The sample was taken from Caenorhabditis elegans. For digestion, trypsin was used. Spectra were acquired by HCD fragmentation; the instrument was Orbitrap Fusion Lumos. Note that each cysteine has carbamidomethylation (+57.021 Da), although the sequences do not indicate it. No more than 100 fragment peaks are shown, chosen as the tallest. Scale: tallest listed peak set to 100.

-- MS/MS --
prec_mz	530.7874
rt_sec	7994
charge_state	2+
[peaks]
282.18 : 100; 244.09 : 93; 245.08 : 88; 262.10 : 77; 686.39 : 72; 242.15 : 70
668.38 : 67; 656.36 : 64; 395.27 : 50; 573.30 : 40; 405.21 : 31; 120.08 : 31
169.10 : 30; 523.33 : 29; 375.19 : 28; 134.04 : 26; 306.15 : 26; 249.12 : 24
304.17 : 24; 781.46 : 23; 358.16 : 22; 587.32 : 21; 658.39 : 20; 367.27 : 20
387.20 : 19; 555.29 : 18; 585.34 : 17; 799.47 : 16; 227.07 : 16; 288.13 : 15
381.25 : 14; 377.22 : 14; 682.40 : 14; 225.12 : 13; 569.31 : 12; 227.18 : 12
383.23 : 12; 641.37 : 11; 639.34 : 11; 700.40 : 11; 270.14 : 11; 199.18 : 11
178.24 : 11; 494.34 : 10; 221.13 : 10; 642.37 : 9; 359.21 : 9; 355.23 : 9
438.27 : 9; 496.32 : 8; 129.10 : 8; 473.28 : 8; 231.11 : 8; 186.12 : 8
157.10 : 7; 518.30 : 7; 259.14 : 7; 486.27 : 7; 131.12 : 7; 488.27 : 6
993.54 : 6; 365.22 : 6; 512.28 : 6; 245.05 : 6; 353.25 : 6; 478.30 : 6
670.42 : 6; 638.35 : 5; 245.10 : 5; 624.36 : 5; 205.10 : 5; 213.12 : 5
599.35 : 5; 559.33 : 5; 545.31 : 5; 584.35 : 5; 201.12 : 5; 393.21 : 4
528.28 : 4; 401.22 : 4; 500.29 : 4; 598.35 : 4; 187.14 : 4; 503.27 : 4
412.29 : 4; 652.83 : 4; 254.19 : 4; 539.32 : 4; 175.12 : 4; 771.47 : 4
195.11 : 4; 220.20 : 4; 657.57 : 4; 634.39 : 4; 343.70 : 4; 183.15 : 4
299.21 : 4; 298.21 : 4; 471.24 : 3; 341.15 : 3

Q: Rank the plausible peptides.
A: VGFTPALLQD, probability 99%

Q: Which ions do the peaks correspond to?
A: internal PAL 282.18 | y2-H2O 244.09 | y2-NH3 245.08 | y2 262.10 | b7 686.39 | internal LQ 242.15 | b7-H2O 668.38 | y6 656.36 | internal PALL 395.27 | b6 573.30 | b4 405.21 | imm. F 120.08 | internal PA 169.10 | internal PALLQ 523.33 | y3 375.19 | y1 134.04 | internal GFT 306.15 | internal FT 249.12 | b3 304.17 | b8-H2O 781.46 | y3-NH3 358.16 | a7 658.39 | b4-H2O 387.20 | b6-H2O 555.29 | b8 799.47 | internal GFT-H2O 288.13 | a4 377.22 | internal LL 227.18 | internal TPAL 383.23 | y6-NH3 639.34 | internal TPA 270.14 | internal LL-CO 199.18 | internal FT-CO 221.13 | internal LLQ 355.23 | a2 129.10 | internal FT-H2O 231.11 | b2 157.10 | y4 488.27 | y6-H2O 638.35 | internal GF 205.10 | y4-NH3 471.24

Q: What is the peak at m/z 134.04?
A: Identity of m/z 134.04: y1 - the last residue (D), charge 1+.

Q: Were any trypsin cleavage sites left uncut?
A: No missed sites.

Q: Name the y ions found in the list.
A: y1, y2, y3, y4 and y6.